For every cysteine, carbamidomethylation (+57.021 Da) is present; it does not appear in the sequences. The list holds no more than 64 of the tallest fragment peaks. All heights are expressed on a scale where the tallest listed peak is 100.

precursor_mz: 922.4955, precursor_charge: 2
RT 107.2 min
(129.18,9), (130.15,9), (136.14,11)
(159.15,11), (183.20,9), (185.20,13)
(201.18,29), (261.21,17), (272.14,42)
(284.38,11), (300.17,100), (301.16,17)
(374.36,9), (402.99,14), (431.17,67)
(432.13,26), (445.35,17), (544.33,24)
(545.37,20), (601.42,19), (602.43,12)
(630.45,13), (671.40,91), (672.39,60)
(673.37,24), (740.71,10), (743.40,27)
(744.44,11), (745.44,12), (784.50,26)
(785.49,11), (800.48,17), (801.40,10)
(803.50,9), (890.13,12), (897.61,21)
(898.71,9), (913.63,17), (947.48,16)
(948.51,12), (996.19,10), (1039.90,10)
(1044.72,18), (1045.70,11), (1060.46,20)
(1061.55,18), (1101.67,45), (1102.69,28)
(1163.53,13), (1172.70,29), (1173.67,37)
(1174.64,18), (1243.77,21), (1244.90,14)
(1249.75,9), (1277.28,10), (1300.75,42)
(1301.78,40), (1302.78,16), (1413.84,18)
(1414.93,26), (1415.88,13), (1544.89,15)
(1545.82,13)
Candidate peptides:
#1 (ac)-WAMLGAAGFIIPEALNK 90%
Matched intensity: 73% | Backbone bonds with an ion: 13 of 16 | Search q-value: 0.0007 | Precursor neutral mass: 1842.976 Da | Order not shown by the fragments: W1-A2, P12-E13, N16-K17
Interpreted peaks:
261.21 → y2
374.36 → y3
445.35 → y4
671.40 → y6
784.50 → y7
897.61 → y8
1044.72 → y9
1101.67 → y10
1172.70 → y11
1243.77 → y12
1300.75 → y13
1413.84 → y14
1544.89 → y15
300.17 → b2
431.17 → b3
544.33 → b4
601.42 → b5
743.40 → b7
800.48 → b8
947.48 → b9
1060.46 → b10
1173.67 → b11
129.18 → y1-H2O
130.15 → y1-NH3
201.18 → a1
272.14 → a2
913.63 → p-H2O²⁺
159.15 → Imm-W
432.13 → b3 13C
744.44 → b7 13C
785.49 → y7 13C
801.40 → b8 13C
898.71 → y8 13C
948.51 → b9 13C
1045.70 → y9 13C
1102.69 → y10 13C
1174.64 → b11 13C
1244.90 → y12 13C
1301.78 → y13 13C
1545.82 → y15 13C

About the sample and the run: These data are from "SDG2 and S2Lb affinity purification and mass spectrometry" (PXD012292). Sampled organism(s): Arabidopsis thaliana. Sample conditions: material: seedlings; time: 10 days old. Proteins were subjected to digestion with trypsin. Acquisition was done on Orbitrap Fusion. The fragment scans are low resolution (about ±0.5 m/z).